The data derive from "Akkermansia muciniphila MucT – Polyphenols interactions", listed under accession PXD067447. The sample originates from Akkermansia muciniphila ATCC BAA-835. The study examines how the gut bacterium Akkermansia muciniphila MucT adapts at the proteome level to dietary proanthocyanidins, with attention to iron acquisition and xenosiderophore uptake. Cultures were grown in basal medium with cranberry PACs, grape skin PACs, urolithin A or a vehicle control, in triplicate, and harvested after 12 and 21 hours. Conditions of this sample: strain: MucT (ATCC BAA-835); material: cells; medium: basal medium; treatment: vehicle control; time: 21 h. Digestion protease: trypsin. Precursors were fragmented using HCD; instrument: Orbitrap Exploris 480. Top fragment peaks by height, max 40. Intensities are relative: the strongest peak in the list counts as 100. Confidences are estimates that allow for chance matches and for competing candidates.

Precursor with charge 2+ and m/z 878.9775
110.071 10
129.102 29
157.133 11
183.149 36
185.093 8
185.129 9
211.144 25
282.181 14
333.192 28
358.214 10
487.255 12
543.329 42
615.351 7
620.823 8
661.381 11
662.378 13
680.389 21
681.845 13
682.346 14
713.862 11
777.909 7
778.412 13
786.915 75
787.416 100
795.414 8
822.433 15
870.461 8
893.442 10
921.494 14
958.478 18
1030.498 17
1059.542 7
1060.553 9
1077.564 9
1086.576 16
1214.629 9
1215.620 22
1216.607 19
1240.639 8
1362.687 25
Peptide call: LAPIFEKYDHPLWK (confidence 99%)
Modifications: none | Elemental formula: C87H125N19O20 | Monoisotopic mass: 1755.9348 Da | Precursor mass error: +3.2 ppm | Intensity explained: 84% | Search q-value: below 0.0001 | From protein: Glycosyl hydrolase family 109 protein 1 (Amuc_0017, B2UL75) | Residues: 387-400 | Measured neutral mass: 1755.940 Da | Order not fixed by the main ion series: P11-L12, W13-K14
Annotation:
333.192  y2
543.329  y4
680.389  y5
795.414  y6
958.478  y7
1086.576  y8
1215.620  y9
1362.687  y10
681.845  y10(2+)
786.915  y12(2+)
822.433  y13(2+)
185.129  b2
282.181  b3
1077.564  b9
1214.629  b10
129.102  y1-H2O
777.909  y12-H2O(2+)
1059.542  b9-H2O
157.133  a2
870.461  parent-NH3(2+)
183.149  internal PI-CO
211.144  internal PI
358.214  internal PIF
487.255  internal PIFE
615.351  internal PIFEK
778.412  internal PIFEKY
110.071  H immonium
682.346  y10(2+)+i
787.416  y12(2+)+i
1060.553  b9-H2O+i